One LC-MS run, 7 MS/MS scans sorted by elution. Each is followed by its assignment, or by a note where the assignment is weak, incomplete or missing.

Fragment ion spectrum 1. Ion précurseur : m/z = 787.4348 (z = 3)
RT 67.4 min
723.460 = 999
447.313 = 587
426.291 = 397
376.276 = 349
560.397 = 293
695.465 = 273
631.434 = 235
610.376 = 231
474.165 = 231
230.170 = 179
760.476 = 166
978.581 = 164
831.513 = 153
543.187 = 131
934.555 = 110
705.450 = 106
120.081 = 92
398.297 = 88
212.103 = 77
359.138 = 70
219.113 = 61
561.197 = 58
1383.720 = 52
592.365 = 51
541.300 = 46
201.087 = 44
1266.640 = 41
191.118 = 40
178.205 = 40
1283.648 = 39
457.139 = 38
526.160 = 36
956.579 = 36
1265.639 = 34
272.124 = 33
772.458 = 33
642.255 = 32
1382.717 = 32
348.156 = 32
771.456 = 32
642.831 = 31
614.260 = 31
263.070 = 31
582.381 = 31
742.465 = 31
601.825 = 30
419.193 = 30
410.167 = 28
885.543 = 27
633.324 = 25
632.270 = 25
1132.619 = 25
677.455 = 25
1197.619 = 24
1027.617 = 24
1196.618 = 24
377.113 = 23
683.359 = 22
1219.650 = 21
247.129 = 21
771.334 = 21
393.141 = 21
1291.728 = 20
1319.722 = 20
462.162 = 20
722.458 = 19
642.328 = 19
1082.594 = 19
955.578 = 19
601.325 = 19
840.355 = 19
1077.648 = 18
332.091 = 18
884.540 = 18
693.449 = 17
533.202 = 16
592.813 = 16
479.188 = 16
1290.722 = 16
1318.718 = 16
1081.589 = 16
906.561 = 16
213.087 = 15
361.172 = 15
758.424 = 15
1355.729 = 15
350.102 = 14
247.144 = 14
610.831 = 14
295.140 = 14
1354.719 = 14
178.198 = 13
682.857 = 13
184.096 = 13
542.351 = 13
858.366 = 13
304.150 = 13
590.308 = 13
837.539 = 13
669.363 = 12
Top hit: (+229.16)-PVPSLPNM(+15.99)DSVFAEAIAK(+229.16)
Estimated confidence: confident, 99%
Elemental formula: C101[13C]8H176N22[15N]2O31S
Precursor error: -1.6 ppm
Intensity explained: 83%
Order taken from the database: P1-V2, P3-S4, P6-N7
Peak identities: b5 = 723.460 | y2 = 447.313 | b2 = 426.291 | y1 = 376.276 | y3 = 560.397 | a5 = 695.465 | y4 = 631.434 | b4 = 610.376 | int(PNM(+15.99)D) = 474.165 | tag ion = 230.170 | y5 = 760.476 | y7 = 978.581 | y6 = 831.513 | b7 = 934.555 | b5-H2O = 705.450 | immonium F = 120.081 | a2 = 398.297 | int(PN) = 212.103 | int(PNM(+15.99)) = 359.138 | int(FA) = 219.113 | int(PNM(+15.99)DS) = 561.197 | b11 iso1 = 1383.720 | b4-H2O = 592.365 | int(AE) = 201.087 | b10-H2O iso1 = 1266.640 | int(FA-CO) = 191.118 | b10 = 1283.648 | b10-H2O = 1265.639 | int(AEA) = 272.124 | b11 = 1382.717 | int(FAE) = 348.156 | int(M(+15.99)D) = 263.070 | a4 = 582.381 | y5-H2O = 742.465 | int(FAEA) = 419.193 | b9-CH4SO = 1132.619 | b9 iso1 = 1197.619 | b9 = 1196.618 | int(NM(+15.99)D) = 377.113 | b10-CH4SO = 1219.650 | b11-CH4SO iso1 = 1319.722 | b8 iso1 = 1082.594 | y8 = 1077.648 | int(M(+15.99)DS-H2O) = 332.091 | b11-CH4SO = 1318.718 | b8 = 1081.589 | a7 = 906.561 | a11 iso1 = 1355.729 | int(M(+15.99)DS) = 350.102 | int(VF) = 247.144 | a11 = 1354.719

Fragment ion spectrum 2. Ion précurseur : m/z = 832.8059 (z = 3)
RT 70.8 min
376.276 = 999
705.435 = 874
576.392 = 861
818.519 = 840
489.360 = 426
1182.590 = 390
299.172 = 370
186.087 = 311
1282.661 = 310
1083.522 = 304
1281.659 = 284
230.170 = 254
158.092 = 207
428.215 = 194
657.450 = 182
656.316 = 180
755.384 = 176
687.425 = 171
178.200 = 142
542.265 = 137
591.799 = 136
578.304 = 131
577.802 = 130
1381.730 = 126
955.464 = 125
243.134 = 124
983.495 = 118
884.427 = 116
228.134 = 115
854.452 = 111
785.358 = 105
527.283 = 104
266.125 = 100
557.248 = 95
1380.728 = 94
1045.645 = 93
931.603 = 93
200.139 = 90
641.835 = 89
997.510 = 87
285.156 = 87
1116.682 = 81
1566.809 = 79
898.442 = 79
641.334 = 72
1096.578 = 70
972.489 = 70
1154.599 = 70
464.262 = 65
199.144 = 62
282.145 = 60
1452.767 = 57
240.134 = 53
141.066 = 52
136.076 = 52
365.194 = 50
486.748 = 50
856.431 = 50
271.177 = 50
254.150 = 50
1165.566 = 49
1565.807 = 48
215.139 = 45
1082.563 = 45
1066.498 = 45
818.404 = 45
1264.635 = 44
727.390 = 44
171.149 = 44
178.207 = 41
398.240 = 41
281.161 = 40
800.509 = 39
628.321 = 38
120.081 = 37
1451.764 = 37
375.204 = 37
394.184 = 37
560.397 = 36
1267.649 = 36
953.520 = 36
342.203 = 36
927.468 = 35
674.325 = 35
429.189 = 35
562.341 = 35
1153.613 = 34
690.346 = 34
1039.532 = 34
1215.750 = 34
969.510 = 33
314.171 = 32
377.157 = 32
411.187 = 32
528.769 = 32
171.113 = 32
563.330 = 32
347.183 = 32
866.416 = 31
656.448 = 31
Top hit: NALEVYQHQVVVANILESIK(+229.16)
Estimated confidence: confident, 99%
Elemental formula: C110[13C]4H187N28[15N]O33
Precursor error: +0.3 ppm
Intensity explained: 79%
Order taken from the database: N1-A2
Peak identities: y1 = 376.276 | y4 = 705.435 | y3 = 576.392 | y5 = 818.519 | y2 = 489.360 | b10 = 1182.590 | b3 = 299.172 | b2 = 186.087 | b11 iso1 = 1282.661 | b9 = 1083.522 | b11 = 1281.659 | tag ion = 230.170 | a2 = 158.092 | b4 = 428.215 | y4-H2O = 687.425 | b9^2+ = 542.265 | b10^2+ = 591.799 | b12 iso1 = 1381.730 | b8 = 955.464 | int(LE) = 243.134 | int(QV) = 228.134 | b5 = 527.283 | int(QH) = 266.125 | int(YQHQ) = 557.248 | b12 = 1380.728 | y7 = 1045.645 | y6 = 931.603 | int(QV-CO) = 200.139 | b11^2+ iso1 = 641.835 | int(VAN) = 285.156 | y8 = 1116.682 | b14 iso1 = 1566.809 | b11^2+ = 641.334 | a10 = 1154.599 | int(HQVV) = 464.262 | int(VV) = 199.144 | b3-NH3 = 282.145 | b13 iso1 = 1452.767 | immonium Y = 136.076 | int(HQV) = 365.194 | a3 = 271.177 | b10-NH3 = 1165.566 | b14 = 1565.807 | int(LE-CO) = 215.139 | b9-NH3 = 1066.498 | b7 = 818.404 | b11-NH3 = 1264.635 | int(VV-CO) = 171.149 | int(VANI) = 398.240 | b3-H2O = 281.161 | y5-H2O = 800.509 | b13 = 1451.764 | int(QHQ) = 394.184 | int(LEV) = 342.203 | a8 = 927.468 | int(YQH) = 429.189 | b6 = 690.346 | y9 = 1215.750 | int(ALE) = 314.171 | b4-NH3 = 411.187 | int(VA) = 171.113

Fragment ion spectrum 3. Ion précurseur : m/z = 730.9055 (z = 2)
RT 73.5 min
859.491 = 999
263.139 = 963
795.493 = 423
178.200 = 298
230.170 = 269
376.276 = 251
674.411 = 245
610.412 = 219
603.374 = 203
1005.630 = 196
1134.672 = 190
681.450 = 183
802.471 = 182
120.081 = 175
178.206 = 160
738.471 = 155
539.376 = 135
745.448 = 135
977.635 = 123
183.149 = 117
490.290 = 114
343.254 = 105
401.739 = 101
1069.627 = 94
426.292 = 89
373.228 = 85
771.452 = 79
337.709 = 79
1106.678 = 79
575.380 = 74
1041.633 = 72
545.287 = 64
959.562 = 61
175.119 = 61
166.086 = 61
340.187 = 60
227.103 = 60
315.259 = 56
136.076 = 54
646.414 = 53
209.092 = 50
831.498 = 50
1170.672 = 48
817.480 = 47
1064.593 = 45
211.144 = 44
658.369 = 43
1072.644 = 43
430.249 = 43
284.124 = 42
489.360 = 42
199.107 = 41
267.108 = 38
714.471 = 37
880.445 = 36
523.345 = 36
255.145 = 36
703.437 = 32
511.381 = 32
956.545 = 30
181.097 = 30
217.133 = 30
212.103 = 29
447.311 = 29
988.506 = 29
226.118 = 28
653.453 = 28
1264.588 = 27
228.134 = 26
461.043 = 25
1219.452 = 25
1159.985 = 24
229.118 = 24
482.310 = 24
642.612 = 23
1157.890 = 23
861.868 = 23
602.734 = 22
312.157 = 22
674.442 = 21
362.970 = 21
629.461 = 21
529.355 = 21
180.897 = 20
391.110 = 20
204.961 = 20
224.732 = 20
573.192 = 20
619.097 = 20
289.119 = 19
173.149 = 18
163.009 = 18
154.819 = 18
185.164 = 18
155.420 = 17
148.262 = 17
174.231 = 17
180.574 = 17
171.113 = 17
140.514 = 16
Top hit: (+229.16)-LM(+15.99)LAAGGPLEPF
Estimated confidence: confident, 99%
Elemental formula: C65[13C]4H110N13[15N]O18S
Precursor error: +1.1 ppm
Intensity explained: 63%
Specificity: one end was not made by the enzyme
Order taken from the database: none
Peak identities: b7 = 859.491 | y2 = 263.139 | b7-CH4SO = 795.493 | tag ion = 230.170 | b4 = 674.411 | b4-CH4SO = 610.412 | b3 = 603.374 | b9-CH4SO = 1005.630 | b10-CH4SO = 1134.672 | b5-CH4SO = 681.450 | b6 = 802.471 | immonium F = 120.081 | b6-CH4SO = 738.471 | b3-CH4SO = 539.376 | b5 = 745.448 | b2 = 490.290 | b1 = 343.254 | b9 = 1069.627 | b2-CH4SO = 426.292 | a3 = 575.380 | a9 = 1041.633 | y1 = 166.086 | int(PLE) = 340.187 | a1 = 315.259 | a4 = 646.414 | a7 = 831.498 | b8 = 956.545 | int(GGP) = 212.103

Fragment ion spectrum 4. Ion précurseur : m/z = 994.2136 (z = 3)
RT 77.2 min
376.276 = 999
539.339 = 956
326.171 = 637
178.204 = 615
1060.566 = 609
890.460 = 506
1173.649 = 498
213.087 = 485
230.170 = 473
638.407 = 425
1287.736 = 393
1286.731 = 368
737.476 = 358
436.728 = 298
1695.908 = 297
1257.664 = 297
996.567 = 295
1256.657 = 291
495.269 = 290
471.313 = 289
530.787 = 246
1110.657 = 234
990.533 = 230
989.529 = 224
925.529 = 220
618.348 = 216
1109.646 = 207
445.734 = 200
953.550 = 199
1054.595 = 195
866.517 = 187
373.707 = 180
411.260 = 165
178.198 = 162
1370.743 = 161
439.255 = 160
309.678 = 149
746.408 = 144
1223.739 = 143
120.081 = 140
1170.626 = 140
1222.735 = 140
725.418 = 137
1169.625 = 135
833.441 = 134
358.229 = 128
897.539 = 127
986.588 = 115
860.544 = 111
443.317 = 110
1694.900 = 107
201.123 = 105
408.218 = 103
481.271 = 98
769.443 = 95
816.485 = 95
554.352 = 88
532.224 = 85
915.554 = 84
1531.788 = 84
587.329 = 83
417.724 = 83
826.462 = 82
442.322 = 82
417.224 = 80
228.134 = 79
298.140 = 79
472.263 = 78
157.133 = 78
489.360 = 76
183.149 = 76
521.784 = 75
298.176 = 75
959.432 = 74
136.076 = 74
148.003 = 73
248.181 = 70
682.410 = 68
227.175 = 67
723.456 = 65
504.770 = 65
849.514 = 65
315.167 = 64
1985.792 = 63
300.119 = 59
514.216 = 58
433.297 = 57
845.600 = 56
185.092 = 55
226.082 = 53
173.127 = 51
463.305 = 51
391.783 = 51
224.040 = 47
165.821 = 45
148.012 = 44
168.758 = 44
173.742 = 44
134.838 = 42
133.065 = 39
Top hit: (+229.16)-GAIM(+15.99)QSGVALLPDLISDTSEVVYK(+229.16)
Estimated confidence: confident, 99%
Elemental formula: C127[13C]8H224N28[15N]2O42S
Precursor error: -1.8 ppm
Intensity explained: 67%
Specificity: one end was not made by the enzyme
Order taken from the database: G1-A2, P12-I15
Peak identities: y1 = 376.276 | y2 = 539.339 | int(LPD) = 326.171 | b9 = 1060.566 | b7 = 890.460 | b10 = 1173.649 | int(PD) = 213.087 | tag ion = 230.170 | y3 = 638.407 | b11 iso1 = 1287.736 | b11 = 1286.731 | y4 = 737.476 | y9 iso1 = 1257.664 | y16^2+ = 996.567 | y9 = 1256.657 | b3 = 471.313 | b10-CH4SO iso1 = 1110.657 | b8 iso1 = 990.533 | b8 = 989.529 | b8-CH4SO = 925.529 | b4 = 618.348 | b10-CH4SO = 1109.646 | y6 = 953.550 | y7 = 1054.595 | y5 = 866.517 | int(LLPD) = 439.255 | b5 = 746.408 | b11-CH4SO iso1 = 1223.739 | y8 iso1 = 1170.626 | b11-CH4SO = 1222.735 | y8 = 1169.625 | b6 = 833.441 | b2 = 358.229 | a3 = 443.317 | y13 = 1694.900 | int(IS) = 201.123 | b6-CH4SO = 769.443 | b4-CH4SO = 554.352 | b7-CH4SO = 826.462 | int(GVA) = 228.134 | immonium Y = 136.076 | b5-CH4SO = 682.410 | int(LL) = 227.175 | int(SGVA) = 315.167 | int(PD-CO) = 185.092 | int(IS-CO) = 173.127

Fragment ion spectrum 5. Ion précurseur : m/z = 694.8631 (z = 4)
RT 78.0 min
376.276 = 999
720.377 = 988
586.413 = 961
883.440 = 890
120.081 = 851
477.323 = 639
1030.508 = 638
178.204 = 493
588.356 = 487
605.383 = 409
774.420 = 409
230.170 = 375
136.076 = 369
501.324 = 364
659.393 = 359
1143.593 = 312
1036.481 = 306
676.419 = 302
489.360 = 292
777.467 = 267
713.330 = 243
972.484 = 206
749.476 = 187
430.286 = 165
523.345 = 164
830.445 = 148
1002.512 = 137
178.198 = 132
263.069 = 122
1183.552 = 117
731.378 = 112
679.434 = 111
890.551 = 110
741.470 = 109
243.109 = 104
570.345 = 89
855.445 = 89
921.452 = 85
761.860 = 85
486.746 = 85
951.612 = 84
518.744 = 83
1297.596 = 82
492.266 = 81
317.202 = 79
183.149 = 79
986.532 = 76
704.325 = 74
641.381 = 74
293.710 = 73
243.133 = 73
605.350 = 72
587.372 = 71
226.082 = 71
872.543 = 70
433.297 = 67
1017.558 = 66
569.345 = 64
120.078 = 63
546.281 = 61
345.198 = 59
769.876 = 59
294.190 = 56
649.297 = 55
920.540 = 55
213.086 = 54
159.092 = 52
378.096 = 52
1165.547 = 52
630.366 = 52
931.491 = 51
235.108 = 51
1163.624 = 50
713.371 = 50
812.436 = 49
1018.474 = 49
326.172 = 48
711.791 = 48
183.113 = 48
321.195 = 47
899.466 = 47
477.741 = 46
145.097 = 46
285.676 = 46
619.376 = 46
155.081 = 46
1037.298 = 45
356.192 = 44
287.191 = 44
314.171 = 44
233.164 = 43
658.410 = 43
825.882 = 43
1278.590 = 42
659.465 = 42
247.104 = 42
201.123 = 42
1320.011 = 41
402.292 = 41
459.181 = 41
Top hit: (+229.16)-DFIDYFLIN(+0.98)GGQENGNYPLK(+229.16)
Estimated confidence: likely, 70%
Other candidates: (+229.16)-DFIDYFLINGGQEN(+0.98)GNYPLK(+229.16), unlikely, 10%
Peak identities under the best match: y1 = 376.276 | b4 = 720.377 | y3 = 586.413 | b5 = 883.440 | immonium F = 120.081 | b6 = 1030.508 | tag ion = 230.170 | immonium Y = 136.076 | b7 = 1143.593 | y2 = 489.360 | y4 = 749.476 | a6 = 1002.512 | int(GGQ) = 243.109 | a5 = 855.445 | b2 = 492.266 | a1 = 317.202 | y3^2+ = 293.710 | b3 = 605.350 | y7-NH3 = 1017.558 | b1 = 345.198 | y6 = 920.540 | y8 = 1163.624
Further peaks fit a co-eluting peptide: (+229.16)-SIASADM(+15.99)DFNQLEAFLTAQTK(+229.16), charge 4, m/z 694.61; its peaks: b2 = 430.286 | y2 = 477.323 | b3 = 501.324 | b4 = 588.356 | y3 = 605.383 | b5 = 659.393 | y4 = 676.419 | b6 = 774.420 | y5 = 777.467 | y6 = 890.551 | b7 = 921.452 | b8 = 1036.481 | b9 = 1183.552 | b10 = 1297.596

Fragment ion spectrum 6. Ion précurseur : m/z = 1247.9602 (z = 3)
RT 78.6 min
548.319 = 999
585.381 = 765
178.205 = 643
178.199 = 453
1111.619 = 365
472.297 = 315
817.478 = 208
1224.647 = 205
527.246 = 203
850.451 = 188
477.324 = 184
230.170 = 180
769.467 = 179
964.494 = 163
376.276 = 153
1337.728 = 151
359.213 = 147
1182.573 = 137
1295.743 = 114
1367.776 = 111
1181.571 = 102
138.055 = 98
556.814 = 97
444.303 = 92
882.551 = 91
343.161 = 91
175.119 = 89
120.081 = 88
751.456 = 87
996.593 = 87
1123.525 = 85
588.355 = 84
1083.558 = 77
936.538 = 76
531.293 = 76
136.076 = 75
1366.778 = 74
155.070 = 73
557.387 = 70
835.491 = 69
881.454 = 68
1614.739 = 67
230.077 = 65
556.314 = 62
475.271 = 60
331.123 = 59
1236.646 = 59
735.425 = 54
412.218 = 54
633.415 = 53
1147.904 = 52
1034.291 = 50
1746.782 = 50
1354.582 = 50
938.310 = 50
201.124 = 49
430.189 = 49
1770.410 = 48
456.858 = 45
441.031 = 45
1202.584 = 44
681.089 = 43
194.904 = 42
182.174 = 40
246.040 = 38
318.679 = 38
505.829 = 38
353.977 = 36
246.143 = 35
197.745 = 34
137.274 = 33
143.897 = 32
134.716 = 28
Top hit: (+229.16)-ELLPSINDIAAIGPESFYATNDHYFADPYLR
Estimated confidence: probable, 90%
Elemental formula: C170[13C]4H254N39[15N]O52
Precursor error: +0.6 ppm
Intensity explained: 53%
Specificity: one end was not made by the enzyme
Order taken from the database: P4-S5, I9-A10, I12-D22, H23-Y24, F25-D27, P28-L30
Peak identities: y4 = 548.319 | b3 = 585.381 | b8 = 1111.619 | b2 = 472.297 | int(PSIND) = 527.246 | tag ion = 230.170 | b5 = 769.467 | b1 = 359.213 | y9 iso1 = 1182.573 | b10 = 1295.743 | b11 iso1 = 1367.776 | y9 = 1181.571 | a2 = 444.303 | b6 = 882.551 | int(IND) = 343.161 | y1 = 175.119 | immonium F = 120.081 | b5-H2O = 751.456 | b7 = 996.593 | y4-NH3 = 531.293 | immonium Y = 136.076 | b11 = 1366.778 | a3 = 557.387 | y7 = 881.454 | int(ND) = 230.077 | int(TND) = 331.123 | int(PSIN) = 412.218 | int(SI) = 201.124

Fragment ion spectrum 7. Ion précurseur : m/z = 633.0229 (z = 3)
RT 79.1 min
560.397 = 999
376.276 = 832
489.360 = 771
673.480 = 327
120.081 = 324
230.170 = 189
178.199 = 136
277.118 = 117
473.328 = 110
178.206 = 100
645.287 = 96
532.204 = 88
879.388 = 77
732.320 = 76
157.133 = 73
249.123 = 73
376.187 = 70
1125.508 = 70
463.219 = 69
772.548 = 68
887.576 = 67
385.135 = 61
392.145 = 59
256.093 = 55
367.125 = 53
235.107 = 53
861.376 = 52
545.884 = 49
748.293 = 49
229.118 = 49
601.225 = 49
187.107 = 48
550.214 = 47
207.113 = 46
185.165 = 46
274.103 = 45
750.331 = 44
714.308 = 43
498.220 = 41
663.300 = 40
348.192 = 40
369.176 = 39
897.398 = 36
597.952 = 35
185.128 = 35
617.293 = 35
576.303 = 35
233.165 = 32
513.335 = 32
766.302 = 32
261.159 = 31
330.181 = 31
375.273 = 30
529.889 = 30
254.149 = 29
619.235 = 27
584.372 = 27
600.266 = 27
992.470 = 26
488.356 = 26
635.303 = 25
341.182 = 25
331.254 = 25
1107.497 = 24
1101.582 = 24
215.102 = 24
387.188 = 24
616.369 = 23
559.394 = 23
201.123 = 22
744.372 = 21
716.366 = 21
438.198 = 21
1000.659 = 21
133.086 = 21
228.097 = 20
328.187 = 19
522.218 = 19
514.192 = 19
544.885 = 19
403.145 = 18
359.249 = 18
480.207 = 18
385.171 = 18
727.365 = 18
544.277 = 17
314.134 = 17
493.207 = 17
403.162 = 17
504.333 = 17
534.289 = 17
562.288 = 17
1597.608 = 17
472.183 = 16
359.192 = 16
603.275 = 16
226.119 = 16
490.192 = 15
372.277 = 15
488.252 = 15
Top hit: FEDGTISFLDVIALK(+229.16)
Estimated confidence: confident, 99%
Elemental formula: C86[13C]4H142N17[15N]O26
Precursor error: +1.1 ppm
Intensity explained: 75%
Order taken from the database: F1-E2, G4-T5
Peak identities: y3 = 560.397 | y1 = 376.276 | y2 = 489.360 | y4 = 673.480 | immonium F = 120.081 | tag ion = 230.170 | b2 = 277.118 | b6-H2O = 645.287 | b5-H2O = 532.204 | b8-H2O = 879.388 | b7-H2O = 732.320 | int(IA-CO) = 157.133 | a2 = 249.123 | int(FLD) = 376.187 | b10 = 1125.508 | int(SFLD) = 463.219 | y5 = 772.548 | y6 = 887.576 | b3 = 392.145 | int(DGT-H2O) = 256.093 | int(SF) = 235.107 | int(LD) = 229.118 | int(DV-CO) = 187.107 | b5 = 550.214 | int(SF-CO) = 207.113 | int(DGT) = 274.103 | b7 = 750.331 | b6 = 663.300 | int(ISF) = 348.192 | b8 = 897.398 | int(IA) = 185.128 | int(FL-CO) = 233.165 | int(FL) = 261.159 | int(ISF-H2O) = 330.181 | b9-H2O = 992.470 | a6 = 635.303 | b10-H2O = 1107.497 | int(DV) = 215.102 | int(DGTI) = 387.188 | int(IS) = 201.123 | y7 = 1000.659 | int(LDV) = 328.187 | a5 = 522.218 | int(EDGT) = 403.145 | y1-NH3 = 359.249 | int(GTIS) = 359.192

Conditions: The sample analysed here came from Mus musculus. Sample conditions: run type: fraction series; material: liver; genotype: Hlcs floxed; time: 24 h fasted; tmt mix: eGFP-injected control and iCre-injected Hlcs liver knockout; fraction: 7. Enzymatic digestion was performed using trypsin. Instrument: Orbitrap Fusion Lumos, HCD.